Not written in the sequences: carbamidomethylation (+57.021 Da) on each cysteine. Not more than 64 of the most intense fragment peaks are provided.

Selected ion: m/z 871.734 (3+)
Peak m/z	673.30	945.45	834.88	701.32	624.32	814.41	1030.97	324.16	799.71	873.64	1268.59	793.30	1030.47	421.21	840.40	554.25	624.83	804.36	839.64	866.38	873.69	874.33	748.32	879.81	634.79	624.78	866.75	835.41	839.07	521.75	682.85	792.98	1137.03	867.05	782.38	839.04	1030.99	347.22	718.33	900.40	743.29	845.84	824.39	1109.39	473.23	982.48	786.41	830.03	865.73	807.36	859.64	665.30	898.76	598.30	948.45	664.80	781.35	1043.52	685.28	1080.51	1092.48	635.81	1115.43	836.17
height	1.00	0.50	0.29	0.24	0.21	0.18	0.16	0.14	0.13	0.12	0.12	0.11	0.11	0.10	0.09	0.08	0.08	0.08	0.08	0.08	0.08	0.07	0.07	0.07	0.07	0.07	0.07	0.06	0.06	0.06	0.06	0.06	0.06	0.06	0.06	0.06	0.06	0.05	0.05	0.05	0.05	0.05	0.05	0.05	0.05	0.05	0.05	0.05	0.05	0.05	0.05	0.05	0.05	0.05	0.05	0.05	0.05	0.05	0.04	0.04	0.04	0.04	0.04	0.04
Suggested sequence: SEHTVFIMPPEPPPDDGKDLS[Phospho]PK [90%]
Mods: phosphorylation on S21
Monoisotopic mass: 2612.1870 Da
Explained intensity: 58%
Protein: DENN domain-containing protein 4C (DENND4C, Q5VZ89)
Species: Homo sapiens
Measured neutral mass: 2612.180 Da
Order not fixed by the main ion series: S1-E2, H3-V5, P10-E11, P13-D16, G17-K23
Fragment matches:
b(8)++	473.23
b(9)++	521.75
b(5)	554.25
y(12)-H3PO4++	624.32
y(11)++	624.78
b(11)++	634.79
y(12)-NH3++	664.80
y(12)++	673.30
b(6)	701.32
a(7)	786.41
y(21)+++	799.71
y(7)-NH3	807.36
b(7)	814.41
y(7)	824.39
y(15)++	834.88
precursor-H3PO4+++	839.07
precursor-H2O+++	865.73
y(16)++	900.40
b(8)	945.45
y(18)++	1030.47
y(18)++ M+1	1030.97
b(11)	1268.59

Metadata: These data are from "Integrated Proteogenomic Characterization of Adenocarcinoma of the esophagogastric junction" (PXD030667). The sample was obtained from Homo sapiens. Cleavage enzyme: trypsin. Measured on autoflex.